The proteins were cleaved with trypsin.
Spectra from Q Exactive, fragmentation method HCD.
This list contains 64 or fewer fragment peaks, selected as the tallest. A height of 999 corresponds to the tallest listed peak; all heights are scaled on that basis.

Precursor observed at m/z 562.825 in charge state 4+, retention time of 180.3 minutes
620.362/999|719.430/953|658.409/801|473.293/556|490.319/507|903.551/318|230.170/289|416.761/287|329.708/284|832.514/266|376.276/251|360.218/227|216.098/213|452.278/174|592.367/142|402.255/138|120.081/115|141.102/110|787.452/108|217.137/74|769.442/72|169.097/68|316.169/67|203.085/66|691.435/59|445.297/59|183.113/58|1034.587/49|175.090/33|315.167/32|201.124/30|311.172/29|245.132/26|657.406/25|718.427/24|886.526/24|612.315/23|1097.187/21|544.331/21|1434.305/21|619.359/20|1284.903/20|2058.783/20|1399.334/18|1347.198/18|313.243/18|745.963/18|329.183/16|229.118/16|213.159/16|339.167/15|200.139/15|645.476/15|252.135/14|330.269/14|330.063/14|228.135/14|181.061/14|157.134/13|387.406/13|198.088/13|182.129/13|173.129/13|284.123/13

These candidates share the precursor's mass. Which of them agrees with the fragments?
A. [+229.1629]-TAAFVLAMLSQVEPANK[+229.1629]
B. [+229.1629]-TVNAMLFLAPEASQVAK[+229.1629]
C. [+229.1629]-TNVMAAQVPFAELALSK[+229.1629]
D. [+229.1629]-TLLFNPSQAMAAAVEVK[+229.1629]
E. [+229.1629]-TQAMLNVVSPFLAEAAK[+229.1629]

Best fit: A
Ion types: b and y; matched: 13 for A, 4 for B, 3 for C, 1 for D and 2 for E.

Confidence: confident, 99%
Fragment matches: 376.276 [y1 +K[+229.1629]], 490.319 [y2 +N], 658.409 [y4 +PA], 329.708 [y4^2], 787.452 [y5 +E], 886.526 [y6 +V], 402.255 [b2 +[+229.1629]-TA], 473.293 [b3 +A], 620.362 [b4 +F], 719.430 [b5 +V], 832.514 [b6 +L], 903.551 [b7 +A], 1034.587 [b8 +M], 544.331 [y3-17], 769.442 [y5-18], 445.297 [a3], 592.367 [a4], 691.435 [a5], 141.102 [internal-PA-28], 169.097 [internal-PA], 173.129 [internal-LS-28], 175.090 [internal-AM-28], 183.113 [internal-LS-18], 198.088 [internal-SQ-18], 200.139 [internal-QV-28], 201.124 [internal-LS], 203.085 [internal-AM], 213.159 [internal-VL], 216.098 [internal-SQ], 217.137 [internal-ML-28], 228.135 [internal-QV], 229.118 [internal-VE], 245.132 [internal-ML], 311.172 [internal-LSQ-18], 315.167 [internal-SQV], 316.169 [internal-LAM], 329.183 [internal-LSQ], 120.081 [immonium F], 230.170 [intact tag]